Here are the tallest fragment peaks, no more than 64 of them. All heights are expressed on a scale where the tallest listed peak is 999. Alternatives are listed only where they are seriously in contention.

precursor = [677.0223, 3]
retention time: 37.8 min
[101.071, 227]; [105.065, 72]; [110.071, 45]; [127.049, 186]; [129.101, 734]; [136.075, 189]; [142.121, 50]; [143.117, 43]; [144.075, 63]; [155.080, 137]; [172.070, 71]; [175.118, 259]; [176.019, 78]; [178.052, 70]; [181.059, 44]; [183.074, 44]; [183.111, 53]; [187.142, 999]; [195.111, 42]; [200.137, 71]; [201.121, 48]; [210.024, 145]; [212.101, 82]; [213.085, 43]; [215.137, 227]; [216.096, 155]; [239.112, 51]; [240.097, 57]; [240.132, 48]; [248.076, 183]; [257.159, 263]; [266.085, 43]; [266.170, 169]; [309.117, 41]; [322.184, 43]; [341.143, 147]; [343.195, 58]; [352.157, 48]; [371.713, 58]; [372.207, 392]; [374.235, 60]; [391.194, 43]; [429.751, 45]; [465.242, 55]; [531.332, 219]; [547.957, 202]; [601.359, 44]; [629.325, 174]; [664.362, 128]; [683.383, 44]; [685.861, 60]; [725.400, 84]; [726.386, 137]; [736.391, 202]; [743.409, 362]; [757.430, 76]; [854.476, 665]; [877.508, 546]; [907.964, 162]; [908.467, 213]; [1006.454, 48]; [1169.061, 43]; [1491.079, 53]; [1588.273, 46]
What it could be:
#1 TLSQQTLAATGVDPN[+0.9840]TRVR | 90%
Precursor error: -7.3 ppm
Backbone bonds with an ion: 7 of 18
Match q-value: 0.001
Protein's organism: Streptomyces coelicolor
Observed mass: 2028.045 Da
Residues whose order the peaks leave open: T1-L2, S3-Q5, A8-D13, P14-N15, T16-V18
Annotation: Imm-Q (101.071), y1 (175.118), a2 (187.142), b2 (215.137), y2-NH3 (257.159), y4++ (266.170), internal-QTL (343.195), y6++ (372.207), y4 (531.332), y12++ (629.325), y13++ (685.861), y6-H2O (725.400), y6-NH3 (726.386), y14++ (736.391), y6 (743.409), y17++ (907.964), y17++ M+1 (908.467)

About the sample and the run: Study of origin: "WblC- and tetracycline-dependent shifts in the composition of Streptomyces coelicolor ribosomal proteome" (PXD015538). Sample from Streptomyces coelicolor A3(2). Proteins were subjected to digestion with trypsin. Spectra were recorded on Q Exactive using HCD fragmentation.